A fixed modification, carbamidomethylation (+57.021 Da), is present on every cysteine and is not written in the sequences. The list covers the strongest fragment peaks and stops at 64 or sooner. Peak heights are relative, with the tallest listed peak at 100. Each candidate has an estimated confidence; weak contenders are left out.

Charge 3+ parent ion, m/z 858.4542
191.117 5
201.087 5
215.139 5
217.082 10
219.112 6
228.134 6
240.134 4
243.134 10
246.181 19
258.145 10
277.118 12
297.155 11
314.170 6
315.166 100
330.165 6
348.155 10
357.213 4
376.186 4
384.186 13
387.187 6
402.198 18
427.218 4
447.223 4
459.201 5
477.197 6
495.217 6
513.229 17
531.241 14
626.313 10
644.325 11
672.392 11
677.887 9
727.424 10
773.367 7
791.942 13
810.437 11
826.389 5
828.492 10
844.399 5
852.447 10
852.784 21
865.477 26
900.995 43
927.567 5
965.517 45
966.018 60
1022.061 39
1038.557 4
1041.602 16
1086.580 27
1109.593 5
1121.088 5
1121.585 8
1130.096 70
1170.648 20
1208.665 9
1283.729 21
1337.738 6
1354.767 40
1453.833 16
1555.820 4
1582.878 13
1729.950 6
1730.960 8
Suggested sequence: SGK(ac)SELEAFEVALENVRPTVEVK (very likely, 90%)
PTMs: acetylation on K3; Chemical formula: C113H185N29O39; Monoisotopic mass: 2572.3384 Da; Precursor mass error: +0.9 ppm; Explained intensity: 96%; Backbone bonds with an ion: 17 of 22; Residues the ladder does not order: S1-G2, P18-E21, V22-K23
Peak labels:
191.117 5 int AF-CO
201.087 5 int EA
215.139 5 int EL-CO
217.082 10 int SE
219.112 6 int AF
228.134 6 int GK(ac)
240.134 4 int K(ac)S-H2O
243.134 10 int EL
246.181 19 y2
258.145 10 int K(ac)S
277.118 12 int FE
297.155 11 b3-H2O
314.170 6 int LEA
315.166 100 b3
330.165 6 int SEL
348.155 10 int EAF
357.213 4 y3-H2O
376.186 4 int FEV
384.186 13 b4-H2O
387.187 6 b7^2+
402.198 18 b4
427.218 4 int PTVE
447.223 4 int AFEV
459.201 5 n/a
477.197 6 int EAFE
495.217 6 n/a
513.229 17 b5-H2O
531.241 14 b5
626.313 10 b6-H2O
644.325 11 b6
672.392 11 y6
677.887 9 y12^2+
727.424 10 y13^2+
773.367 7 b7
791.942 13 y14^2+
810.437 11 y21^3+
826.389 5 b8-H2O
828.492 10 y7
844.399 5 b8
852.447 10 p-H2O^3+
852.784 21 p-NH3^3+
865.477 26 y15^2+
900.995 43 y16^2+
927.567 5 y8
965.517 45 y17^2+
966.018 60 y17^2+ isotope
1022.061 39 y18^2+
1038.557 4 n/a
1041.602 16 y9
1086.580 27 y19^2+
1109.593 5 n/a
1121.088 5 y20-H2O^2+
1121.585 8 y20-NH3^2+
1130.096 70 y20^2+
1170.648 20 y10
1208.665 9 n/a
1283.729 21 y11
1337.738 6 y12-NH3
1354.767 40 y12
1453.833 16 y13
1555.820 4 n/a
1582.878 13 y14
1729.950 6 y15
1730.960 8 y15 isotope

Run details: The sample: method: data-dependent acquisition. Digest: trypsin. For these spectra the fragmentation method was HCD.